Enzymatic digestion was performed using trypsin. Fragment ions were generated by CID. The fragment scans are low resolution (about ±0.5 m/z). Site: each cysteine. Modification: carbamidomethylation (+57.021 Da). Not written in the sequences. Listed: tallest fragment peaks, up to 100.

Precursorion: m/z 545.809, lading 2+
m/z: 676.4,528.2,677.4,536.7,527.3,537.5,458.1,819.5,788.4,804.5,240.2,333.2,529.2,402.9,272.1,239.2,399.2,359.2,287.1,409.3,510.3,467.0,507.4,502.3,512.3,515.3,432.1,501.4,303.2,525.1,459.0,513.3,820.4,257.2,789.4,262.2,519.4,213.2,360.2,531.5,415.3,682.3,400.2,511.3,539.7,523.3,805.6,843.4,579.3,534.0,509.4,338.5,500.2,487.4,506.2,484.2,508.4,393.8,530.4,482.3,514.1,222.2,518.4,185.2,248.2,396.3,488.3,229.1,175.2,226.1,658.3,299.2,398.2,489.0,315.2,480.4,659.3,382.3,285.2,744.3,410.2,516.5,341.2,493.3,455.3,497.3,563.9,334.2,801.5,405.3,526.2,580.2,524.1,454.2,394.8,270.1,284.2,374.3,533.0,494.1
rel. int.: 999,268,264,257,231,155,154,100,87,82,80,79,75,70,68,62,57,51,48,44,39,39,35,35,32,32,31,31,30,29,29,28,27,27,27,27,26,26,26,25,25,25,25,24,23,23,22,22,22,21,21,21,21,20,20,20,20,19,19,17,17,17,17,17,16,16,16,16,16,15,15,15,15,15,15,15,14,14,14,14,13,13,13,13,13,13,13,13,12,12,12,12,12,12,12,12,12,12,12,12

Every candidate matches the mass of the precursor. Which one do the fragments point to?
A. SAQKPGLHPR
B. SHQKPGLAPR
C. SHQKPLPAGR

SAQKPGLHPR, labeled A. In terms of matched b and y ions, the counts are 17 for A, 9 for B and 9 for C.

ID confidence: secure
Identified fragments: 272.1 = y2, 287.1 = b3, 409.3 = y3, 410.2 = y3 isotope, 415.3 = b4, 512.3 = b5, 536.7 = p-18^2, 579.3 = y5, 676.4 = y6, 677.4 = y6 isotope, 682.3 = b7, 804.5 = y7, 805.6 = y7 isotope, 819.5 = b8, 820.4 = b8 isotope